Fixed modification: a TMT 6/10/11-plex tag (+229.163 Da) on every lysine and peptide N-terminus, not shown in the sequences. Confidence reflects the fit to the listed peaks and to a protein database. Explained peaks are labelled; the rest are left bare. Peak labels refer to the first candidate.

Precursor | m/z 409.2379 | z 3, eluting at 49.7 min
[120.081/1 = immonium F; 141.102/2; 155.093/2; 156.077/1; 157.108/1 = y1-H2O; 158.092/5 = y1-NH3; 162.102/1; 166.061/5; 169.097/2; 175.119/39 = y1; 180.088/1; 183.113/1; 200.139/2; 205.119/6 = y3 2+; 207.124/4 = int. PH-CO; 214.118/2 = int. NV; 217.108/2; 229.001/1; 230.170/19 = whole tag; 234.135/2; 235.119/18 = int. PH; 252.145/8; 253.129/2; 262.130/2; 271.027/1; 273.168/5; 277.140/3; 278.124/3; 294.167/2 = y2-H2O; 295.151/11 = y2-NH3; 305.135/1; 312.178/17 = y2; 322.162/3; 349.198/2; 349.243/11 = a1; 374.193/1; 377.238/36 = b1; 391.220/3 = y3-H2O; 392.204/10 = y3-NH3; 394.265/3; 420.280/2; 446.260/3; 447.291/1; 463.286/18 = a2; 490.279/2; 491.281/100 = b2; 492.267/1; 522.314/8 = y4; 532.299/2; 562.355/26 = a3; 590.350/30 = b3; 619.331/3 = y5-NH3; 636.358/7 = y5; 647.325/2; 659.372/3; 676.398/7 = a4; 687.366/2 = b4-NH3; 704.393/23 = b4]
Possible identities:
1) FNVNLPHR	secure, 99%
Mass error: -0.9 ppm; Matched intensity: 84%; Cleavages seen: 7 of 7; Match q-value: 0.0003; Protein: Protein kinase C (Pkc98E, P13678); Position in protein: 246-253; Species: Drosophila melanogaster; Neutral mass: 1224.692 Da; Residues whose order the peaks leave open: none

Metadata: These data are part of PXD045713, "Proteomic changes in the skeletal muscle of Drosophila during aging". The sample was taken from Drosophila melanogaster. Conditions of this sample: run type: fraction series; strain: w1118; material: thorax (skeletal muscle), male; mixed conditions: age 1 week and 8 weeks; fraction: 4. The peptides result from digestion with trypsin. Spectra were acquired by HCD fragmentation; the instrument was Orbitrap Fusion.